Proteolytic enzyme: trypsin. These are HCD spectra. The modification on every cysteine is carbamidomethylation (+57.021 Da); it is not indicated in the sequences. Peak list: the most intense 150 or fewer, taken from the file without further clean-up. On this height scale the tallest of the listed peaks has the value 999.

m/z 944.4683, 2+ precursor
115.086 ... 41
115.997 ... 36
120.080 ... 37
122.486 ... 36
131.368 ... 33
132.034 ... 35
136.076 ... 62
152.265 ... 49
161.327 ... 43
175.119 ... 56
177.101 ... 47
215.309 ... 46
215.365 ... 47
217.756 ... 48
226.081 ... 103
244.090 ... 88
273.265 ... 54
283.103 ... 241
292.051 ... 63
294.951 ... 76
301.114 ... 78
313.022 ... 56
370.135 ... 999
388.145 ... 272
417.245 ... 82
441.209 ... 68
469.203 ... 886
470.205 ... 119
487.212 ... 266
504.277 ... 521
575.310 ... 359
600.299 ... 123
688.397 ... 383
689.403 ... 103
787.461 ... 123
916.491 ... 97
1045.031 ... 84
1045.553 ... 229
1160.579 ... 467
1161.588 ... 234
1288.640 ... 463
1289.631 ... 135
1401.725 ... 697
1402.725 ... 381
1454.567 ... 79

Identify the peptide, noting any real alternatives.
{"[Acetyl]-GGSGSVLQDEEVLASLER": "99%"}

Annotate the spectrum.
175.12 -> y1, 226.08 -> b3-H2O, 244.09 -> b3, 283.10 -> b4-H2O, 301.11 -> b4, 370.14 -> b5-H2O, 388.15 -> b5, 417.25 -> y3, 469.20 -> b6-H2O, 470.21 -> b6-H2O M+1, 487.21 -> b6, 504.28 -> y4, 575.31 -> y5, 600.30 -> b7, 688.40 -> y6, 689.40 -> y6 M+1, 787.46 -> y7, 1045.55 -> y9, 1160.58 -> y10, 1161.59 -> y10 M+1, 1288.64 -> y11, 1401.73 -> y12, 1402.73 -> y12 M+1

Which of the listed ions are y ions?
y1, y3, y4, y5, y6, y7, y9, y10, y11 and y12.

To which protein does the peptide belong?
Ubiquitin-associated protein 1 (UBAP1, Q9NZ09), residues 203 to 220.